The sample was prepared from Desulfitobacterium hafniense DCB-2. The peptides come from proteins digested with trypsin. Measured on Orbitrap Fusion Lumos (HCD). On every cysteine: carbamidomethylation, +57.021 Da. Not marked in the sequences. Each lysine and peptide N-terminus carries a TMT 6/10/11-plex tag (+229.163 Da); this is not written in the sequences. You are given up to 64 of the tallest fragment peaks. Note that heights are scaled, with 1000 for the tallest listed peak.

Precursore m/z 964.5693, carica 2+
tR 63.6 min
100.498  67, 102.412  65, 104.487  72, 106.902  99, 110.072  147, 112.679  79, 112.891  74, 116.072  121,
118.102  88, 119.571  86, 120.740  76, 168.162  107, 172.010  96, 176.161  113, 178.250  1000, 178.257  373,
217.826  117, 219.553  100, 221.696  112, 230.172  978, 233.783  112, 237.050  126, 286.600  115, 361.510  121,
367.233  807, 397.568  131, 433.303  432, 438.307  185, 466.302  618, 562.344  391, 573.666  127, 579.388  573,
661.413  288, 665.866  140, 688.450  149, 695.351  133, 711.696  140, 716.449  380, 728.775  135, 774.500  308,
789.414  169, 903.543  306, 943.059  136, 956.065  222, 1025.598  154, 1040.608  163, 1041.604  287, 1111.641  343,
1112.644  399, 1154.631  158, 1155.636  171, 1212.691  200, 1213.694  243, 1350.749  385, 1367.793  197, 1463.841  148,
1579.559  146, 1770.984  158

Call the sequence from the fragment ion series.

Charge 2+ and m/z 964.5693 put the neutral mass of the precursor at 1927.124 Da.

From a start of water plus a proton (19.018), the y ions read from the C-terminal end:
y2 433.303: +414.285 = maybe G + K(+229.16); order not shown
y3 562.344: +129.041 = E
y4 661.413: +99.069 = V
y5 774.500: +113.087 = L/I
y6 903.543: +129.043 = E
y7 1040.608: +137.065 = H
y8 1111.641: +71.033 = A
y9 1212.691: +101.050 = T
Beyond the last y ion, up to the whole peptide (MH+): 715.44 = unidentified residues

Starting from a proton (1.007), the b series reads from the N-terminus:
b1 367.233: +366.226 = H with the terminal +229.16
b2 466.302: +99.069 = V
b3 579.388: +113.086 = L/I
b4 716.449: +137.061 = H
b 1025.598: +309.149 = unidentified residues
b 1154.631: +129.033 = E

Combined: HVLHTAHELVE<414.285>. These steps give only the mass of each gap. Leu and Ile weigh the same, so both are written L.

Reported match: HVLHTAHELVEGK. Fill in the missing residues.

414.285: GK(tmt), 414.279 by calculation
Whole peptide: calculated 1927.105 Da, measured 1927.124.

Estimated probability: 99%
Peak labels: 110.072 [H immonium], 230.172 [cleaved tag], 367.233 [b1], 433.303 [y2], 438.307 [a2], 466.302 [b2], 562.344 [y3], 579.388 [b3], 661.413 [y4], 688.450 [a4], 716.449 [b4], 774.500 [y5], 903.543 [y6], 956.065 [precursor-NH3++], 1025.598 [b7], 1040.608 [y7], 1111.641 [y8], 1112.644 [y8 iso1], 1154.631 [b8], 1155.636 [b8 iso1], 1212.691 [y9], 1213.694 [y9 iso1]